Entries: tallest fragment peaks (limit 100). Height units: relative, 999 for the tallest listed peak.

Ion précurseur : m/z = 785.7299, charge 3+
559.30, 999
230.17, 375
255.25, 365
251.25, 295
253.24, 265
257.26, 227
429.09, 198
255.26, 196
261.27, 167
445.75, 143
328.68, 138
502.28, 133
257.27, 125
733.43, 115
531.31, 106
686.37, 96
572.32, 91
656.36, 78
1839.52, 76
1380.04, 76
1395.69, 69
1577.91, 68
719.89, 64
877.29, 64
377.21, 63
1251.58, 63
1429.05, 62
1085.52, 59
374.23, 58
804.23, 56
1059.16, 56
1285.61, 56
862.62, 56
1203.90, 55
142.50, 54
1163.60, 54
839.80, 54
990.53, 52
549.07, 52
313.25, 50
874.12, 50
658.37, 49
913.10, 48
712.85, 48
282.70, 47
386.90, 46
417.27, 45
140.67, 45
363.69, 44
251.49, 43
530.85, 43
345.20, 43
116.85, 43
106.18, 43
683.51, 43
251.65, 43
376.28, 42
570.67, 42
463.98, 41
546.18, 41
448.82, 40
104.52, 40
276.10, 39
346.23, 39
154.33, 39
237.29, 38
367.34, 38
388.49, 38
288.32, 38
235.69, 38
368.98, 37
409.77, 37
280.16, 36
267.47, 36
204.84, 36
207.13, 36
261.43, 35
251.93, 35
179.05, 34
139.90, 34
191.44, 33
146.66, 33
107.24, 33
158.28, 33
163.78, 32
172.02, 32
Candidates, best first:
* [TMT6plex]-GSAGGPPPEGAEEQEK[TMT6plex]DEL [fairly confident]
PTMs: a TMT 6/10/11-plex tag on the N-terminus and a TMT 6/10/11-plex tag on K16
Elemental formula: C94[13C]8H161N23[15N]2O38
Theoretical neutral mass: 2354.1643 Da
Error: +1.5 ppm
Bonds covered: 6 of 18
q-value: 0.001
Protein match: Endoplasmic reticulum chaperone BIP (A0A3Q2EDD4)
Organism: Cyprinodon variegatus
Neutral mass: 2354.168 Da
Peptide ends: one end was not made by the enzyme
Residues the ladder does not order: G1-S2, A3-G4, P7-E13, Q14-E15, K16-L19
Identified fragments: 559.30 [b5], 230.17 [whole tag], 502.28 [b4], 733.43 [y4], 531.31 [a5], 656.36 [b6], 374.23 [b2], 990.53 [y6], 417.27 [a3], 346.23 [a2]

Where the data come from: Species sampled: Cyprinodon variegatus. Conditions of this sample: run type: fraction series; material: liver; sex: male; TMT mix: 5 ethinyl estradiol 100 ng/L pools and 5 solvent control (DMSO) pools; time: 7 days exposure. The enzyme used for digestion was trypsin. Analysis was carried out on LTQ Orbitrap Elite.